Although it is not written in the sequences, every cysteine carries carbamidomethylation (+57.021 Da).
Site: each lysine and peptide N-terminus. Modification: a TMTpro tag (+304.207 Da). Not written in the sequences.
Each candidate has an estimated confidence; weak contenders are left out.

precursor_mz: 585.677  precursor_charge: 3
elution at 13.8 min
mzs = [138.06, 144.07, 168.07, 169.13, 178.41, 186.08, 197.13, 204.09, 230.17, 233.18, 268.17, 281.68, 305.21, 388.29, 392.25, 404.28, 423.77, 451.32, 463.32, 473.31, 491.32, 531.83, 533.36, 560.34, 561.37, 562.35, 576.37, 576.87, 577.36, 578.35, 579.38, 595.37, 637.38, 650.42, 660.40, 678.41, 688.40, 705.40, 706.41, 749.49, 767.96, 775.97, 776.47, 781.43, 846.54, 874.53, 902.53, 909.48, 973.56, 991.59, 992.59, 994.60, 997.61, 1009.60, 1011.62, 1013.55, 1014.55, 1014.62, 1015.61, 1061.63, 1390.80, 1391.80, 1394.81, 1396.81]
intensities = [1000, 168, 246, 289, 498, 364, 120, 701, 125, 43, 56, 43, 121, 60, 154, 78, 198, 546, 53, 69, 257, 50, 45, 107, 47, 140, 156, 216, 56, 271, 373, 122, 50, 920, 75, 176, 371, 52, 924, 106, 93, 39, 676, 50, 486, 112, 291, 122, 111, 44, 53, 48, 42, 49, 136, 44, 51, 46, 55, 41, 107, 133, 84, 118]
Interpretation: SVSQPVAQK plus O-linked sugar of composition HexNAc1 (+203.079 Da), site not determined
Certainty: probable, 90%
Neutral mass: 1754.009 Da
Annotation: oxonium HexNAc fragment (138.06), oxonium HexNAc fragment (144.07), oxonium HexNAc-2H2O (168.07), internal-PV-CO (169.13), oxonium HexNAc-H2O (186.08), internal-PV (197.13), oxonium HexNAc (204.09), internal-PVA (268.17), y2-NH3++ (281.68), cleaved tag (305.21), b1 (392.25), y5++ (423.77), y1 (451.32), a2 (463.32), b2-H2O (473.31), b2 (491.32), b3-H2O (560.34), y2-H2O (561.37), y2-NH3 (562.35), b3 (578.35), y2 (579.38), y3 (650.42), a4 (678.41), b4-H2O (688.40), b4 (706.41), y4 (749.49), Y0++ (776.47), y5 (846.54), a6 (874.53), b6 (902.53), b7 (973.56), y7 (1061.63)

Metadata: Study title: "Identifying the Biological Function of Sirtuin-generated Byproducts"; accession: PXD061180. This one is from Homo sapiens. Recorded for this sample: strain: HCT116; material: cell lysate; extract: soluble fraction after 48-58 °C heat gradient; multiplexed treatments: water control, O-acetyl-ADP-ribose, ADP-ribose, nicotinamide, NAD, AMP (1 mM each). The digest was prepared with trypsin. These are HCD spectra acquired on Orbitrap Fusion Lumos.